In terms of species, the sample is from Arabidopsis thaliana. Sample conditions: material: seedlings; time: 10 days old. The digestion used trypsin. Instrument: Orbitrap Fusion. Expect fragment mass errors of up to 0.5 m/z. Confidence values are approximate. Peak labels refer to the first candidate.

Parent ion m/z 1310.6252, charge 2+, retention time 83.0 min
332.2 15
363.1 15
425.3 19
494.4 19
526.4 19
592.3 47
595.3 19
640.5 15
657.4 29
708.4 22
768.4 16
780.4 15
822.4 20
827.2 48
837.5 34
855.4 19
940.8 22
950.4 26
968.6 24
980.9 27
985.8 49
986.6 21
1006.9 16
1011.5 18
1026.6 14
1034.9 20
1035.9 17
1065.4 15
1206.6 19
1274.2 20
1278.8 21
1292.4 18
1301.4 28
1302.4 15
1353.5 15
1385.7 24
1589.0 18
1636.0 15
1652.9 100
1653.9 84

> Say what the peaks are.
332.2: y3, 592.3: y5, 780.4: y7, 1011.5: y9, 1385.7: y12, 1652.9: y15, 827.2: y15(2+), 640.5: b5, 768.4: b6, 855.4: b7, 968.6: b8, 837.5: b7-H2O, 950.4: b8-H2O, 1653.9: y15 isotope

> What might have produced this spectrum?
LESYFQSIPGIQM(ox)VAC(cam)STPYNAK (prob. 0.99)

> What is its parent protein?
Pyruvate dehydrogenase E1 component subunit beta-2, chloroplastic (PDH-E1 BETA, Q9C6Z3), residues 215 to 237 (not unique: other genes encoding it, 3).